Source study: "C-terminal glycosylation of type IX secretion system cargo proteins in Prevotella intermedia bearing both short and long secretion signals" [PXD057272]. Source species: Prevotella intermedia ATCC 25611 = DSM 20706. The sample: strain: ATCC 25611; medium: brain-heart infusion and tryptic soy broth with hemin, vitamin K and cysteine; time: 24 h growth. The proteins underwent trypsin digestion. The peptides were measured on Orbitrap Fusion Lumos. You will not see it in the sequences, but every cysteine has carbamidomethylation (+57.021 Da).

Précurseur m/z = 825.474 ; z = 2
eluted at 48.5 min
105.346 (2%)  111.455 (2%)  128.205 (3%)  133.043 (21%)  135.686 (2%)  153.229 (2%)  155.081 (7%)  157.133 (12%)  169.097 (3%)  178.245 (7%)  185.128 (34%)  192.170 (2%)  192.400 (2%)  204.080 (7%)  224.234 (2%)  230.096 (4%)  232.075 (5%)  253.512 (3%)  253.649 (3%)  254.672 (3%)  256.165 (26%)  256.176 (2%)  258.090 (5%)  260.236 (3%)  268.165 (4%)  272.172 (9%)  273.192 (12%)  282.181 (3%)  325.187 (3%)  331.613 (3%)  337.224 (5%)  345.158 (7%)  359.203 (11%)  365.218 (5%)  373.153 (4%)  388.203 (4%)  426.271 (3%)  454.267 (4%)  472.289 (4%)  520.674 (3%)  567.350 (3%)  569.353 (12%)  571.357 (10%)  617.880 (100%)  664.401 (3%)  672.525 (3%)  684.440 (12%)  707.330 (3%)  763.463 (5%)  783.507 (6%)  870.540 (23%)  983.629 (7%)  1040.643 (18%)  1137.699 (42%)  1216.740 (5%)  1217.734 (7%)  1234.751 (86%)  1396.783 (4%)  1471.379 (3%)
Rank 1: ALACPPGISVIVLSPR
How sure: 99%
Theoretical neutral mass: 1648.9334 Da
Matched intensity: 83%
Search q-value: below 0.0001
Measured neutral mass: 1648.933 Da
Fragment matches: 617.880: y(12) 2+, 1234.751: y(12), 1137.699: y(11), 185.128: b(2), 256.165: b(3), 870.540: y(8), 133.043: Imm-C(cam), 1040.643: y(10), 157.133: a(2), 569.353: y(11) 2+, 684.440: y(6), 359.203: y(3), 571.357: y(5), 272.172: y(2), 1217.734: y(12)-NH3, 155.081: int PG, 204.080: int AC-CO, 983.629: y(9), 345.158: int LAC, 783.507: y(7), 232.075: int AC, 258.090: int CP, 365.218: int PPGI, 1216.740: y(12)-H2O, 454.267: int PGISV, 472.289: y(4), 268.165: int PGI, 230.096: int CP-CO, 567.350: int PGISVI